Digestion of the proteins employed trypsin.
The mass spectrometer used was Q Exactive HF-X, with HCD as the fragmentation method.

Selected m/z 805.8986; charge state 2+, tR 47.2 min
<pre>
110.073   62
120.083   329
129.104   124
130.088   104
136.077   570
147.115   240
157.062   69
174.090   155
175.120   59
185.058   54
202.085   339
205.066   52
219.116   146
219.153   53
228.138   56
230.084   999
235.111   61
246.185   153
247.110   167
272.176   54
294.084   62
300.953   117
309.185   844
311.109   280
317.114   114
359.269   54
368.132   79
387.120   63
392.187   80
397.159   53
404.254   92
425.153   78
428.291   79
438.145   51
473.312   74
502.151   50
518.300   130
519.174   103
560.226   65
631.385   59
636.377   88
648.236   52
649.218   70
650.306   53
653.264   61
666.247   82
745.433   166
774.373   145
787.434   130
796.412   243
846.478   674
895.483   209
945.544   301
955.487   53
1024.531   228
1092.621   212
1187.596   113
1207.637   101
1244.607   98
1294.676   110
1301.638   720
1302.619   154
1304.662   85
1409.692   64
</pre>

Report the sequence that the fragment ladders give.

Precursor m/z 805.8986 at 2+ works out to 1609.783 Da neutral mass.

y ladder (C-terminus first), start = water + proton (19.018):
y1 147.115: +128.097 = K
y2 246.185: +99.070 = V
y4 404.254: +158.069 = a mass that would fit A + S, or G + T
y5 518.300: +114.046 = N
y6 631.385: +113.085 = L/I
y7 745.433: +114.048 = N
y8 846.478: +101.045 = T
y9 945.544: +99.066 = V
y10 1092.621: +147.077 = F
y11 1207.637: +115.016 = D
y12 1294.676: +87.039 = S
y13 1409.692: +115.016 = D
From the last y ion up to MH+: 201.10 = an unassigned stretch

b series | from N-terminus | start H+ (1.007):
b2 202.085: +201.078 = a mass that would fit N + S
b3 317.114: +115.029 = D
b5 519.174: +202.060 = a mass that would fit A + M, or D + S
b6 666.247: +147.073 = F

Putting the steps together: [201.078]DSDFVTNLN[158.069]VK. This is not a full sequence. Any L could be I.

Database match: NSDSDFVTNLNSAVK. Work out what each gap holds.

Gap 201.078 -> NS (201.075)
Gap 158.069 -> SA (158.069)
Peptide mass: 1609.758 Da (calculated).

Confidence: 99%
Assignments: 120.083 is imm(F); 129.104 is y_1-H2O; 130.088 is y_1-NH3; 147.115 is y_1; 174.090 is a_2; 185.058 is b_2-NH3; 202.085 is b_2; 246.185 is y_2; 317.114 is b_3; 387.120 is b_4-NH3; 404.254 is y_4; 502.151 is b_5-NH3; 518.300 is y_5; 519.174 is b_5; 631.385 is y_6; 648.236 is b_6-H2O; 649.218 is b_6-NH3; 666.247 is b_6; 745.433 is y_7; 846.478 is y_8; 945.544 is y_9; 1092.621 is y_10; 1207.637 is y_11; 1294.676 is y_12; 1409.692 is y_13